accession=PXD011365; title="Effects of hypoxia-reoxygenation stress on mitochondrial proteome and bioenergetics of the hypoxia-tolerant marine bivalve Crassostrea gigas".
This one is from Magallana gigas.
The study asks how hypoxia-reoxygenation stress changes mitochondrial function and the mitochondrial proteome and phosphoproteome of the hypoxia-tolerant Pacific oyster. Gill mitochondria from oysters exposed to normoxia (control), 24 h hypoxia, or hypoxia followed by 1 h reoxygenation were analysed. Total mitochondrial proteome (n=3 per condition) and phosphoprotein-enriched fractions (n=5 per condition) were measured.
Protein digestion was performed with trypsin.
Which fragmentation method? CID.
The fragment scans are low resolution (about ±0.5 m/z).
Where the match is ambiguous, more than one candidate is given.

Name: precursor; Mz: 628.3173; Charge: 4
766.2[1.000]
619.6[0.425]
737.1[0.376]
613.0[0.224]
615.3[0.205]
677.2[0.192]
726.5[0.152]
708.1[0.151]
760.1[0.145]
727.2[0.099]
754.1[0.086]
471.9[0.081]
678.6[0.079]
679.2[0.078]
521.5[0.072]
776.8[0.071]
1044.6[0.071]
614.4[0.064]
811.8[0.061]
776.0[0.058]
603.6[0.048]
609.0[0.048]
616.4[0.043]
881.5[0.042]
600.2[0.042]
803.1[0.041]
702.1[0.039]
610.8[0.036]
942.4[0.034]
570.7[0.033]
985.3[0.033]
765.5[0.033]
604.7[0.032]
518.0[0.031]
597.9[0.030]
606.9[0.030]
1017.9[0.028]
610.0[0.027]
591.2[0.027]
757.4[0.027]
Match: NTSSSPEWAVVSSLPKHAGDELAK, highly likely, 90%
Theoretical neutral mass: 2509.2449 Da; Error: -1.9 ppm; Explained intensity: 50%; Bonds covered: 6 of 23; Neutral mass: 2509.240 Da
Fragment annotation: 677.2 = y13 2+, 726.5 = y14 2+, 776.0 = y15 2+, 708.1 = y20 3+, 737.1 = y21 3+, 766.2 = y22 3+, 615.3 = y6-NH3, 942.4 = b9-H2O, 616.4 = y6-NH3 iso1